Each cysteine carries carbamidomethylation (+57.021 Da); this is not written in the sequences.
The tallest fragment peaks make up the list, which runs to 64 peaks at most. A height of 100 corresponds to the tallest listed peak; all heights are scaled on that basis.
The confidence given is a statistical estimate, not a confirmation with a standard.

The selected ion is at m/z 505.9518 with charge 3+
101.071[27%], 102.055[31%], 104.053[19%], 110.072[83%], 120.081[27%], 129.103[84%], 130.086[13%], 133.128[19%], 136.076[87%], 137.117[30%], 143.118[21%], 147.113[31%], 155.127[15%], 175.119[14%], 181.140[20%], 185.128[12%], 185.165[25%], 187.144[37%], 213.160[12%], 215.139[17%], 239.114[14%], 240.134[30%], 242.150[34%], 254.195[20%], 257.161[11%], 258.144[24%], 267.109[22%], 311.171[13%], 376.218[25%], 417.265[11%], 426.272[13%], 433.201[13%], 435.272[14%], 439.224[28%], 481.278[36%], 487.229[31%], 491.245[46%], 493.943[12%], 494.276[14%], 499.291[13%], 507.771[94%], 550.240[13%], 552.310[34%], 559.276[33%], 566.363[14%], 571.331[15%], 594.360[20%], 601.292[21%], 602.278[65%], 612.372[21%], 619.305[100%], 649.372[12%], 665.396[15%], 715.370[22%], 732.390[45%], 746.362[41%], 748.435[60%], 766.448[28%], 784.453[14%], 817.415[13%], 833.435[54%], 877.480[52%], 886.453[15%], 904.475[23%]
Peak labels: 147.11 = y1 +K, 376.22 = y3 +TQ, 491.25 = y4 +D, 619.31 = y5 +Q, 732.39 = y6 +L, 833.44 = y7 +T, 904.48 = y8 +A, 258.14 = b2 +EK, 499.29 = b5 +AGL, 612.37 = b6 +L, 784.45 = b8 +AT, 129.10 = y1-H2O, 130.09 = y1-NH3, 257.16 = y2-H2O, 601.29 = y5-H2O, 602.28 = y5-NH3, 715.37 = y6-NH3, 240.13 = b2-H2O, 311.17 = b3-H2O, 481.28 = b5-H2O, 594.36 = b6-H2O, 665.40 = b7-H2O, 766.45 = b8-H2O, 102.06 = a1, 242.15 = int(AGL), 101.07 = imm(Q)
Putative peptide: EKAGLLATLQDTQK
Est. probability: 0.99
Calculated monoisotopic mass: 1514.8304 Da
Protein: Protein bicaudal D homolog 2 (BICD2, Q8TD16)
Residues: 358-371
Taxon: Homo sapiens
Residues the ladder does not order: E1-K2, A3-L5, T12-Q13

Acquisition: The biological source of the sample is Homo sapiens. Sample details: extract: whole proteome; method: triplex SILAC (light/medium/heavy), basic reversed-phase fractionation, Q Exactive; silac mix: light DMSO, medium lenalidomide 1 uM, heavy lenalidomide 10 uM; fraction: 04. The proteins were cleaved with trypsin. Fragmentation method: HCD.